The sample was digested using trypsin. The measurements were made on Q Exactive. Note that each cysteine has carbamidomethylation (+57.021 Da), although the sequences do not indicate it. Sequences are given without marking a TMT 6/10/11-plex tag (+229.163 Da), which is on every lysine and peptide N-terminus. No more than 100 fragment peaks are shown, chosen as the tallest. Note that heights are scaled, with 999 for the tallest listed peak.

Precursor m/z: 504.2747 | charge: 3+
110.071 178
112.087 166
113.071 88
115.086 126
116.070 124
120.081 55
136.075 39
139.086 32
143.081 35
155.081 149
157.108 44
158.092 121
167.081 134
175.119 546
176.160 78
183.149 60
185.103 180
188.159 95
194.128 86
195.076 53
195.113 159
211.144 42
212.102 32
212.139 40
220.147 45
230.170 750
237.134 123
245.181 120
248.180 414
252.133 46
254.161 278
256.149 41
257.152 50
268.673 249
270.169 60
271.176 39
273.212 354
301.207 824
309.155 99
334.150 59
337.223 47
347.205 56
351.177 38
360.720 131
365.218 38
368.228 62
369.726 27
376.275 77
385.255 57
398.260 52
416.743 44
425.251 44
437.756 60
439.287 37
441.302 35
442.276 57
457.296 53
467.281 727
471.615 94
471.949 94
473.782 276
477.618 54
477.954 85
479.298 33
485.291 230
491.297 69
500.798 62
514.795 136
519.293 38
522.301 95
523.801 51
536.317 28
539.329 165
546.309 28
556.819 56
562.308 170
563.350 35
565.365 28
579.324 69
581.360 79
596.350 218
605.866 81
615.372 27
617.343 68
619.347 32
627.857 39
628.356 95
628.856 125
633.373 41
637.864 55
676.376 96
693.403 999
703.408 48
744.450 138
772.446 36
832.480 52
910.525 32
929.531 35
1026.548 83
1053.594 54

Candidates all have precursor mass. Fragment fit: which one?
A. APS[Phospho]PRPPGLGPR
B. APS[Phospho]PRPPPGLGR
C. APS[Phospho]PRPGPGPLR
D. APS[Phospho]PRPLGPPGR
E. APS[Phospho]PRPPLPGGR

Option C: APS[Phospho]PRPGPGPLR. Totals of matched b and y ions: 9 for A, 8 for B, 12 for C, 8 for D and 8 for E.

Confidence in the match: 0.99
Assignments:
ion	m/z
R-NH3 immonium	112.087
internal-PG	155.081
y1-H2O	157.108
y1-NH3	158.092
y1	175.119
internal-PL-CO	183.149
internal-PL	211.144
internal-GPG	212.102
tag ion	230.170
internal-PGP	252.133
internal-PR	254.161
y5^2+	270.169
y2-NH3	271.176
a1	273.212
b1	301.207
internal-PGPG	309.155
y7^2+	347.205
b5-H3PO4^2+	360.720
internal-PGPL	365.218
y3-NH3	368.228
y3	385.255
b2	398.260
y8-NH3^2+	416.743
y8^2+	425.251
b7-H3PO4^2+	437.756
y4	442.276
b3-H3PO4	467.281
precursor-H3PO4^3+	471.615
precursor-H3PO4^3+ 13C	471.949
y9^2+	473.782
b9-H3PO4^2+	514.795
internal-PGPGPL	519.293
y5-NH3	522.301
y5	539.329
y11-H3PO4^2+	556.819
internal-PRPGPG	562.308
y6-NH3	579.324
y6	596.350
y7-NH3	676.376
y7	693.403
y8-NH3	832.480
y9-NH3	929.531